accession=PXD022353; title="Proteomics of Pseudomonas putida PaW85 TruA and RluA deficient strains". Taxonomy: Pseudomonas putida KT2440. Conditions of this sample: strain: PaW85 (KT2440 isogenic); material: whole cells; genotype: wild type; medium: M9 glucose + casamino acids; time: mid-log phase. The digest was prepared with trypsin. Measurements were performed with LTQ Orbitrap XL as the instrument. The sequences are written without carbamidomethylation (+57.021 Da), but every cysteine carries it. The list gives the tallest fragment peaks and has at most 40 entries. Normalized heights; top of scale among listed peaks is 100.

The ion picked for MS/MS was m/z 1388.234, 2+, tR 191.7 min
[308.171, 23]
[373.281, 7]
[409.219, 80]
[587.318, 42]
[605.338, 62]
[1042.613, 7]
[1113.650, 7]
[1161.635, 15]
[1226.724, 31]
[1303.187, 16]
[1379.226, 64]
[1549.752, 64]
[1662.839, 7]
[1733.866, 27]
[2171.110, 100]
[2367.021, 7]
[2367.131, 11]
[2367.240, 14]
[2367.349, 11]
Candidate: LGHTPVPVQLAIGSEDNFQGQVDLIK
Match confidence: 90%
Chemical formula: C124H199N33O39
Monoisotopic mass: 2774.4603 Da
Share of listed intensity explained: 88%
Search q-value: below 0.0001
Protein: Elongation factor G 1 (fusA, Q88QN8)
Species: Pseudomonas putida
Order not fixed by the main ion series: L1-G2, P5-V6, P7-L10, G13-D16, N17-D23, L24-K26
Peak identities:
308.17: b3
373.28: y3
409.22: b4
605.34: b6
1042.61: b10
1113.65: b11
1161.64: y10
1226.72: b12
1303.19: y24++
1379.23: precursor-H2O++
1549.75: y14
1662.84: y15
1733.87: y16
2171.11: y20
2367.24: y22